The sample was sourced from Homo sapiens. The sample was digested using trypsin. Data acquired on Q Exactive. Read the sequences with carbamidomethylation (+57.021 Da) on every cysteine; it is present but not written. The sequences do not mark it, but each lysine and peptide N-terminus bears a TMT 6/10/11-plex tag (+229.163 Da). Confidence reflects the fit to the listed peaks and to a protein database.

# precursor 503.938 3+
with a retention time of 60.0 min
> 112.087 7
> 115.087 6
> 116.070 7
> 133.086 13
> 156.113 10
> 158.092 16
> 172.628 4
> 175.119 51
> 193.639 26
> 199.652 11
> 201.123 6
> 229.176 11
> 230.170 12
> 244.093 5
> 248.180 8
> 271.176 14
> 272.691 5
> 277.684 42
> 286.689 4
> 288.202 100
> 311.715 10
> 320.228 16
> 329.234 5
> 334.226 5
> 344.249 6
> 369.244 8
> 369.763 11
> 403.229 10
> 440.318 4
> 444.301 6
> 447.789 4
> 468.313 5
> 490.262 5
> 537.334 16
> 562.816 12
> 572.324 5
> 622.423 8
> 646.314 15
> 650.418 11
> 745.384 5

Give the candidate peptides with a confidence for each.
RVS[Phospho]LVGADDLR, probability 99%

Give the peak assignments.
288.202: y2 | 175.119: y1 | 277.684: b3-H3PO4^2 | 193.639: b1^2 | 158.092: y1-NH3 | 646.314: y6 | 271.176: y2-NH3 | 562.816: b9-H3PO4^2 | 230.170: cleaved tag | 403.229: y3 | 112.087: Imm-R-NH3 | 244.093: internal GAD | 468.313: b2-NH3 | 745.384: y7 | 334.226: b4-H3PO4^2 | 447.789: b7-H3PO4^2

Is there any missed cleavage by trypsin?
1 found, after R1.

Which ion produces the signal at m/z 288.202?
Identity of m/z 288.202: y2 - the last 2 residues (LR), charge 1+.

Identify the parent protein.
Protein scribble homolog (SCRIB, Q14160), residues 1376 to 1386.